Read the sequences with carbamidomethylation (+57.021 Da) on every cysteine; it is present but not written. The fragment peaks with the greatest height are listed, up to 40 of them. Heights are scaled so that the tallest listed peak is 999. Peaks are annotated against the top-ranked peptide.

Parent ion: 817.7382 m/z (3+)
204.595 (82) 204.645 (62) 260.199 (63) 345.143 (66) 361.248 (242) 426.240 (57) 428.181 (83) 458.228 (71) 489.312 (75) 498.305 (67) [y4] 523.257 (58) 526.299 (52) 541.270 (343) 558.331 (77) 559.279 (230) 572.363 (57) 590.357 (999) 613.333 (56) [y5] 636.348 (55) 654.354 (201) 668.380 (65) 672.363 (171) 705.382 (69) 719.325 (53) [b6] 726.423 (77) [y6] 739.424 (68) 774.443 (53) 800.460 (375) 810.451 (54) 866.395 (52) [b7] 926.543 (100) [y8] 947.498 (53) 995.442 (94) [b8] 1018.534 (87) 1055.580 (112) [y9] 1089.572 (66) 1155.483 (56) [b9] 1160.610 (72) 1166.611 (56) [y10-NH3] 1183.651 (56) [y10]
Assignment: EHFGTFFECLQESLLDLHTK
Probability correct: 90%
Mods: only the fixed ones
Molecular formula: C111H163N27O34S
Calculated mass: 2450.1576 Da
Precursor mass error: +14.3 ppm
Matched intensity: 16%
Backbone bonds with an ion: 10 of 19
Taxon: Homo sapiens
Residues the ladder does not order: E1-F6, S13-L14, L17-K20

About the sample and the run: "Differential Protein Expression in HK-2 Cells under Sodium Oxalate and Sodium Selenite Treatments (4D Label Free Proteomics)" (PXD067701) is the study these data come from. Organism of origin: Homo sapiens. Sample conditions: strain: HK-2; material: cells. The digest was prepared with trypsin. For these measurements the instrument was Q Exactive and fragmentation was done by HCD.